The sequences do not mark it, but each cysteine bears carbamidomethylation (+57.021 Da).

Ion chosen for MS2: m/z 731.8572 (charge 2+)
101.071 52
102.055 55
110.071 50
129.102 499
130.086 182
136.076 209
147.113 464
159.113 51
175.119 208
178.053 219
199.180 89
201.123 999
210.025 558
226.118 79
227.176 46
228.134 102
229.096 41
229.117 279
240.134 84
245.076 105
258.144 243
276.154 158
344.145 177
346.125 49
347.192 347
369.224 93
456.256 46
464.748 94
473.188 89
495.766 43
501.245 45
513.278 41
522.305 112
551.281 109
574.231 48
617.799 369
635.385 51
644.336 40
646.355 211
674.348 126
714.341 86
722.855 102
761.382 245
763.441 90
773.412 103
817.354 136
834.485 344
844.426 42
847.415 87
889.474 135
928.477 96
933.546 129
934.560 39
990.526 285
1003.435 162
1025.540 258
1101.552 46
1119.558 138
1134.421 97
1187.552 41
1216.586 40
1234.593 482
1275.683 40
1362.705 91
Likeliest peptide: DIDETKDWIAEK
Est. probability: 99%
Also possible: none found
Elemental formula: C64H99N15O24; Precursor error: +0.8 ppm; Bond coverage: 11 of 11; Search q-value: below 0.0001; Order taken from the database: none
Peak labels: 201.123 (a2), 129.102 (y1-H2O), 1234.593 (y10), 147.113 (y1), 617.799 (y10++), 347.192 (y3), 990.526 (y8), 229.117 (b2), 761.382 (y6), 258.144 (y2-H2O), 646.355 (y5), 130.086 (y1-NH3), 344.145 (b3), 1003.435 (b8), 276.154 (y2), 1119.558 (y9), 817.354 (b7), 889.474 (y7), 674.348 (y11++), 551.281 (y9-H2O++), 245.076 (internal-DE), 722.855 (prec-H2O++), 473.188 (b4), 102.055 (immonium E), 346.125 (internal-DET), 574.231 (b5), 1101.552 (y9-H2O), 495.766 (y8++), 1187.552 (b10), 1216.586 (y10-H2O)

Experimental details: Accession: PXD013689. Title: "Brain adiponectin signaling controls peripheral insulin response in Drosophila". Taxonomy: Drosophila melanogaster. Experimental condition: material: whole larvae lysate; extract: anti-Myc immunoprecipitation. Cleavage enzyme: trypsin. Data were collected on Q Exactive.